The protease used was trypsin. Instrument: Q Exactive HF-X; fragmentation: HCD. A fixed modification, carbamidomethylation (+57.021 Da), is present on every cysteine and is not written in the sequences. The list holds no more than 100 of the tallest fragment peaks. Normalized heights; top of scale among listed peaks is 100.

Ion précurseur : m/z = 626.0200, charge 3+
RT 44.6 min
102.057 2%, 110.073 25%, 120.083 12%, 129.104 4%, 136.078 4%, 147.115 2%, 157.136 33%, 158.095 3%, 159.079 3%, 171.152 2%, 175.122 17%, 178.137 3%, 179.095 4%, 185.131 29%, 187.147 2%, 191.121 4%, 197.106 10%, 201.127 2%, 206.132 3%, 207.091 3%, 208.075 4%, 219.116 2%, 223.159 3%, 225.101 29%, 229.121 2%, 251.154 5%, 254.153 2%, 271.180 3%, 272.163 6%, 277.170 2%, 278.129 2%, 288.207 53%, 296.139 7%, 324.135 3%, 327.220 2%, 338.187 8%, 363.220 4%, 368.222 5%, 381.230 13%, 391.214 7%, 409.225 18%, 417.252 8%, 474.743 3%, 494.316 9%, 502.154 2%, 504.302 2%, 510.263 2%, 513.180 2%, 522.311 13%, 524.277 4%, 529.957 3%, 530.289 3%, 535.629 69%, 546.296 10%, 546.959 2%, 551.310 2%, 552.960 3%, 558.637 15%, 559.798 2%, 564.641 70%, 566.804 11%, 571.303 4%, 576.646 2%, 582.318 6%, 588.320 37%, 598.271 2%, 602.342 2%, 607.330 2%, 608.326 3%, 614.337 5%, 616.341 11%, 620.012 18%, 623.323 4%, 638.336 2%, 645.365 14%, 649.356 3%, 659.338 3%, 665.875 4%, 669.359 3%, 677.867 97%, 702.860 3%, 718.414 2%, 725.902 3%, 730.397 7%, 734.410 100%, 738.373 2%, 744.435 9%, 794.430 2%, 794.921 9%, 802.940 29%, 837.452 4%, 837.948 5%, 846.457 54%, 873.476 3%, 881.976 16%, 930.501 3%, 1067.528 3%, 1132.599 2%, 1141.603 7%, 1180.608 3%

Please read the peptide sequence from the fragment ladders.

The precursor is at m/z 626.0200, its charge is 3+, and its neutral mass is 1875.038 Da.

Starting from water plus a proton (19.018), the y series reads from the C-terminus:
y1 175.122: +156.104 = R
y2 288.207: +113.085 = L/I
y3 417.252: +129.045 = E
y4 546.296: +129.044 = E
y5 645.365: +99.069 = V
y6 744.435: +99.070 = V
y7 873.476: +129.041 = E
y8 930.501: +57.025 = G
y10 1141.603: +211.102 = a gap that fits N + P (order open)
The whole peptide (MH+) lies 734.44 above the last y ion, matching a gap, not read here

b ladder from the N-terminus, baseline proton = 1.007:
b2 185.131: +184.124 = a gap that fits A + L/I (order open)
b3 272.163: +87.032 = S
b4 409.225: +137.062 = H
b5 522.311: +113.086 = L/I
b 1132.599: +610.288 = a gap, not read here

The complement of y 1141.603 lies 213.14 from b 522.311: a gap that fits G + R (order open)

So far the sequence reads <184.124>SHL<213.14><211.102>GEVVEELR, with masses in place of the unread parts. L = Leu or Ile.

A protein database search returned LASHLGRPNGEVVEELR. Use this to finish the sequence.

184.124 Da is LA, whose residues add up to 184.121.
213.14 Da is GR, whose residues add up to 213.123.
211.102 Da is PN, whose residues add up to 211.096.
Whole peptide: calculated 1874.996 Da, measured 1875.038.

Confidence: 0.90
Annotation: y_13++ 734.410 | y_12++ 677.867 | y_15+++ 564.641 | y_14+++ 535.629 | y_15++ 846.457 | y_2 288.207 | y_16+++ 588.320 | a_2 157.136 | b_2 185.131 | y_14++ 802.940 | internal-SH 225.101 | imm. H 110.073 | precursor-H2O+++ 620.012 | b_4 409.225 | y_1 175.122 | y_16++ 881.976 | y_5 645.365 | a_4 381.230 | b_5 522.311 | b_12++ 616.341 | b_11++ 566.804 | y_4 546.296 | internal-SH-CO 197.106 | b_15++ 794.921 | a_5 494.316 | y_6 744.435 | internal-SHL 338.187 | y_3 417.252 | b_4-H2O 391.214 | y_10 1141.603 | internal-ASH 296.139 | b_14++ 730.397 | b_3 272.163 | internal-HL 251.154 | y_15-NH3++ 837.948 | b_7++ 368.222 | y_15-H2O++ 837.452 | b_13++ 665.875 | y_10++ 571.303 | y_11++ 649.356 | y_13-NH3++ 725.902 | y_8 930.501 | y_1-NH3 158.095 | internal-SH-H2O 207.091 | internal-AS 159.079 | internal-HL-CO 223.159 | y_2-NH3 271.180 | y_12-NH3++ 669.359 | y_7 873.476 | internal-ASH-H2O 278.129 | imm. E 102.057 | internal-LGR 327.220 | y_14-NH3++ 794.430 | b_3-H2O 254.153 | internal-EV 229.121 | b_12-H2O++ 607.330 | b_7-NH3 718.414 | internal-EV-CO 201.127 | b_11 1132.599 | b_5-H2O 504.302